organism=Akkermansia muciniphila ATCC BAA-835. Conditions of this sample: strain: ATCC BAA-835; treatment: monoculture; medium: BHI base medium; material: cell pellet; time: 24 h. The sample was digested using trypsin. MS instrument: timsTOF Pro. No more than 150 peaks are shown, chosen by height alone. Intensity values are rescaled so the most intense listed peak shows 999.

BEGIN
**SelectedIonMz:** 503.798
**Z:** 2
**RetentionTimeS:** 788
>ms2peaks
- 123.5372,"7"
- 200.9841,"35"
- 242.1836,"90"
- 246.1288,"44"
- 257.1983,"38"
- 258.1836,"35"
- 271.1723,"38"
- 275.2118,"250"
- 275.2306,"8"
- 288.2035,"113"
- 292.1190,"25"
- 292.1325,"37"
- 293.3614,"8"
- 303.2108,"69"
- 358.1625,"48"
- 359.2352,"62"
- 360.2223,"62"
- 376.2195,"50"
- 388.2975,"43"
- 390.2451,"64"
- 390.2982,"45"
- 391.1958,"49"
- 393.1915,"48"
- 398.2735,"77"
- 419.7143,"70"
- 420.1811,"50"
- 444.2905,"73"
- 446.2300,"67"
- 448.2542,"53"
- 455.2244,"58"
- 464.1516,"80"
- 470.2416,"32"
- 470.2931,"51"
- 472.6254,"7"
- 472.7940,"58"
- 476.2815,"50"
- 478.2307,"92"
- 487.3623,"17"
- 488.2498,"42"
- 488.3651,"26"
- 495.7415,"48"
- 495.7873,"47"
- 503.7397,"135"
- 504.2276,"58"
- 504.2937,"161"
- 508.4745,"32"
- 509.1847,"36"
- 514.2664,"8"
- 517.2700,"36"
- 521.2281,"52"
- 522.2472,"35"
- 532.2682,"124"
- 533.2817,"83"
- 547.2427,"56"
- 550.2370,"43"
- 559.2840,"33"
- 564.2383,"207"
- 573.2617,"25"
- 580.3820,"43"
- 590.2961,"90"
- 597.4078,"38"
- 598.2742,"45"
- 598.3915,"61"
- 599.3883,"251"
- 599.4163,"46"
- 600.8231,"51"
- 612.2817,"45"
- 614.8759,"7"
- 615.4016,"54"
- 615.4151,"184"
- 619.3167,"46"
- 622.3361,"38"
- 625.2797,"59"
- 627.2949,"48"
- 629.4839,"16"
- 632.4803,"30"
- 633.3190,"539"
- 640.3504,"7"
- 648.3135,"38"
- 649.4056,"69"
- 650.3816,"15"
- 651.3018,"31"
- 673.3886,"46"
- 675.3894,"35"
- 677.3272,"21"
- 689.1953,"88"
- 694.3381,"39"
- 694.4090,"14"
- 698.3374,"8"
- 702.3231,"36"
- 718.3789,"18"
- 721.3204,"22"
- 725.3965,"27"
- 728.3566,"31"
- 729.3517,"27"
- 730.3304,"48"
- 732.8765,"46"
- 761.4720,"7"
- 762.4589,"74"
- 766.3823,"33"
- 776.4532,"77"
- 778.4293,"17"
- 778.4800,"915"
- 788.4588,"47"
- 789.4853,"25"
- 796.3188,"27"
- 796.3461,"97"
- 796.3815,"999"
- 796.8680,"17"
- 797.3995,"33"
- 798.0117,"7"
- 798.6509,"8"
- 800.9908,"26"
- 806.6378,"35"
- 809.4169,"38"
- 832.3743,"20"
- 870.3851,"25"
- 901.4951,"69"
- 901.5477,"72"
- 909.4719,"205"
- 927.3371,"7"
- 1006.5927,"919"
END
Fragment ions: 275.2118: y2+; 388.2975: y3+; 487.3623: y4+; 619.3167: b5+; 257.1983: y2-H2O+; 258.1836: y2-NH3+; 761.4720: y6-NH3+
ID: DIYQVIKK
Conf.: 98%
PTMs: none
Monoisotopic mass: 1005.5859 Da
Share of listed intensity explained: 5%
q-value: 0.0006
Protein's organism: Akkermansia muciniphila
Neutral mass: 1005.581 Da